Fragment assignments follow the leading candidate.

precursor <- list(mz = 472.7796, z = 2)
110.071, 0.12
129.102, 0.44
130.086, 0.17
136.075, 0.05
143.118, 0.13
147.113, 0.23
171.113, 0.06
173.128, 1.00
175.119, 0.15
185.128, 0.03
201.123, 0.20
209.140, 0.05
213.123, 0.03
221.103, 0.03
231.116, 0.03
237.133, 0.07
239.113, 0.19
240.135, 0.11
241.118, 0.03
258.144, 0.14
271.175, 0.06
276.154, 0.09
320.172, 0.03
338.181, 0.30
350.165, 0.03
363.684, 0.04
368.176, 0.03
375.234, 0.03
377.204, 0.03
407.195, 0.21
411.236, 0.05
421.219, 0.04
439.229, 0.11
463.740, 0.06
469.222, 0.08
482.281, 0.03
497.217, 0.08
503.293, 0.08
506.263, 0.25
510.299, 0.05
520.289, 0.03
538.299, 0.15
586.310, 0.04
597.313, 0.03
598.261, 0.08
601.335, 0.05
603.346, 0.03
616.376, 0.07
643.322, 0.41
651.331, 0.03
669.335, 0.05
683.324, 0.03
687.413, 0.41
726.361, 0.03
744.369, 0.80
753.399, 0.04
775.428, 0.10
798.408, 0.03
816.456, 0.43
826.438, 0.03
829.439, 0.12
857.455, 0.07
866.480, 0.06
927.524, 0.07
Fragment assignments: y1 = 175.119, y3 = 375.234, y4 = 503.293, y5 = 616.376, y6 = 687.413, y7 = 816.456, b2 = 258.144, y2-NH3 = 271.175, b2-H2O = 240.135, b2-NH3 = 241.118, b4-NH3++ = 213.123, b6-H2O++ = 320.172
First choice: KEALQSLR
P(correct): 0.99
Next best: n/a
Formula: C40H73N13O13
Error: -0.5 ppm
Intensity explained: 19%
Cleavages seen: 6 of 7
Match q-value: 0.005
Order not shown by the fragments: S6-L7

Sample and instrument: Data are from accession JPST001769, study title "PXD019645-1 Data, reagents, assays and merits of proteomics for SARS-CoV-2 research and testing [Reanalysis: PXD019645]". Proteins were subjected to digestion with trypsin. Data were collected on Orbitrap Fusion Lumos.